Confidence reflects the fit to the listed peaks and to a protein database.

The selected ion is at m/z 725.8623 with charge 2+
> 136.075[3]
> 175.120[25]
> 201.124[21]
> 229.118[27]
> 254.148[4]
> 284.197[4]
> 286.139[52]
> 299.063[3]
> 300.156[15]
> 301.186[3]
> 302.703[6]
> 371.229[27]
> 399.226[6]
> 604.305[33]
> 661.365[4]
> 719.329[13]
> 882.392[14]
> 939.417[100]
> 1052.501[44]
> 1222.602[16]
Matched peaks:
175.120: y_1 +R
604.305: y_5
719.329: y_6 +D
882.392: y_7 +Y
939.417: y_8 +G
1052.501: y_9 +I
1222.602: y_11 +GL
229.118: b_2 +VE
286.139: b_3 +G
399.226: b_4 +L
201.124: a_2
371.229: a_4
284.197: int GLI
300.156: int EGL
136.075: imm. Y
Peptide matches:
1) VEGLIGYDSLNDR | firm
Elemental formula: C62H99N17O23
Theoretical neutral mass: 1449.7100 Da
Cleavages seen: 8 of 12

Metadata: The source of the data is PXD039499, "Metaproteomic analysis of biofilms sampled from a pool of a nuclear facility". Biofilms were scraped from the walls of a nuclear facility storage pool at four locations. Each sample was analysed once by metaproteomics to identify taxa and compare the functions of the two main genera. Sample conditions: organism: biofilm bacterial community (Sphingomonas, Caulobacter, Acidovorax); material: biofilm scraped from pool wall; setting: storage pool for radioactive materials in a nuclear facility. Protease for the digest: trypsin. Data acquired on Q Exactive HF.